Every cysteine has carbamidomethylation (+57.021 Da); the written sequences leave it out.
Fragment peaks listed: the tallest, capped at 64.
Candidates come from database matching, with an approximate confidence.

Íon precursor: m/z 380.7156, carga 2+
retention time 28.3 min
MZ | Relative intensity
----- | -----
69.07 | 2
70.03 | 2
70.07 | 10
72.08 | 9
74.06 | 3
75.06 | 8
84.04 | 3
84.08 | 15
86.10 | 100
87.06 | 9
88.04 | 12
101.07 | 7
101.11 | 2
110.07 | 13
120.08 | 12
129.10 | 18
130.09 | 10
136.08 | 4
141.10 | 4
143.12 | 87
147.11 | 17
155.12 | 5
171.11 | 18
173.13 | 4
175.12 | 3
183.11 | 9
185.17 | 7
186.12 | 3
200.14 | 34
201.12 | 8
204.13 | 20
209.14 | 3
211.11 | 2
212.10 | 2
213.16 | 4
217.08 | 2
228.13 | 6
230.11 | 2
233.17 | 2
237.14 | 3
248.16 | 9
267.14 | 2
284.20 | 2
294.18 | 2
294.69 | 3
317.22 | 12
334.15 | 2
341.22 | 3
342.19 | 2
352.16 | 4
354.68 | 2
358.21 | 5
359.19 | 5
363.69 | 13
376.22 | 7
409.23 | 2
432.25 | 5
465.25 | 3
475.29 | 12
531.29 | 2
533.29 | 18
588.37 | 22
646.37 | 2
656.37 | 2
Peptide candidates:
- NLTDLGK: very strong
PTMs: none; Chemical formula: C32H57N9O12; Theoretical neutral mass: 759.4127 Da; Precursor mass error: +5.2 ppm; Share of listed intensity explained: 47%; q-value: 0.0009; Protein match: Synaptosomal-associated protein 25 (Snap25, P60879); Measured neutral mass: 759.417 Da; Residues the ladder does not order: none
Annotation: imm. T (74.06), imm. K-NH3 (84.08), imm. L/I (86.10), a1 (87.06), imm. D (88.04), imm. K (101.11), y1-H2O (129.10), y1-NH3 (130.09), y1 (147.11), y2-H2O (186.12), a2 (200.14), y2 (204.13), b2-NH3 (211.11), b2 (228.13), y3 (317.22), y4 (432.25), y5 (533.29), y6 (646.37)

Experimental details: Source species: Mus musculus. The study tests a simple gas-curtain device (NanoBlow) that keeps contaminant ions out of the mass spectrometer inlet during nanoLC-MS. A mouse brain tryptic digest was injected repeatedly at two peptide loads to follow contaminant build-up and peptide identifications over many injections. Conditions of this sample: material: brain tryptic digest; dose: 100 ng peptide injected. The proteins underwent trypsin digestion. Fragmentation by HCD; spectra measured on Q Exactive.